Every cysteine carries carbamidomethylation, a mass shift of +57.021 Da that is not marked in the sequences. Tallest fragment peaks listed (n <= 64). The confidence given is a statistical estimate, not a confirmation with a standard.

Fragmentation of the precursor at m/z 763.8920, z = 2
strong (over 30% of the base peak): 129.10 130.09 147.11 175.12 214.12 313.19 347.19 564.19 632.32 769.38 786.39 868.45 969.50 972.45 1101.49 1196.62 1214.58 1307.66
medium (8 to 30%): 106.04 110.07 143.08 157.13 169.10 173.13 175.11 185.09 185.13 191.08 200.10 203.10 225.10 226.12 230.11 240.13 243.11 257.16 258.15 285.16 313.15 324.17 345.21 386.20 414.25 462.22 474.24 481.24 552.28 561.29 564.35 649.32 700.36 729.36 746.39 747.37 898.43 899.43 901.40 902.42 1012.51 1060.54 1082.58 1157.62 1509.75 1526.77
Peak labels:
147.11  y1
347.19  y3
462.22  y4
561.29  y5
632.32  y6
769.38  y7
868.45  y8
969.50  y9
1082.58  y10
1196.62  y11
203.10  b2
129.10  y1-H2O
130.09  y1-NH3
258.15  y2-H2O
1307.66  y12-NH3
185.09  b2-H2O
313.15  b3-H2O
175.11  a2
110.07  imm H
Assignment: TTQNLTVHAVDAEK
Confidence in the match: 99%
Chemical formula: C64H107N19O24; Monoisotopic mass: 1525.7736 Da; Species: Streptomyces rimosus; Neutral mass: 1525.769 Da

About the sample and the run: In terms of species, the sample is from Streptomyces rimosus subsp. rimosus. Conditions of this sample: material: cells. Digestion protease: trypsin. Measurements were performed with Q Exactive HF as the instrument. These are deconvoluted peaks, so an ion of higher charge, the precursor included, can appear at its 1+ m/z.